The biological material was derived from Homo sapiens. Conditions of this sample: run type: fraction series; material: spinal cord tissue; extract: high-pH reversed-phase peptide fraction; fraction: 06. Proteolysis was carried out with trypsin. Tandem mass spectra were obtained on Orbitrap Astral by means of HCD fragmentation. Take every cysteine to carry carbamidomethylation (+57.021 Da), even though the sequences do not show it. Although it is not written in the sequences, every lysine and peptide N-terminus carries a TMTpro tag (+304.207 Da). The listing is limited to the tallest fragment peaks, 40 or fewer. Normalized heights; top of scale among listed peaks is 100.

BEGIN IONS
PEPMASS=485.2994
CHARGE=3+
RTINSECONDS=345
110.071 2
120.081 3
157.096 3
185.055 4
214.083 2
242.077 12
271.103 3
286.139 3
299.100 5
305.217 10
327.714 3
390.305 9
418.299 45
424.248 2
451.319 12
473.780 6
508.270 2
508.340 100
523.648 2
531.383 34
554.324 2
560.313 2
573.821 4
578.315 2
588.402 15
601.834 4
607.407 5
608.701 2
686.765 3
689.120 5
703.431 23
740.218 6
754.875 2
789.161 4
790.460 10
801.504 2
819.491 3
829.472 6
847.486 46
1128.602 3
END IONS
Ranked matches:
1. LIGDSGVGK, probability 0.40
2. ILGDSGVGK, probability 0.40
3. IIGDSGVGK, probability 0.20
I/L variants: identical fragment masses.
Matched peaks (top candidate): 451.32 is y1, 508.34 is y2, 607.41 is y3, 418.30 is b1, 531.38 is b2, 588.40 is b3, 703.43 is b4, 790.46 is b5, 847.49 is b6, 829.47 is b6-18, 390.31 is a1, 819.49 is a6, 157.10 is int GV, 286.14 is int IGD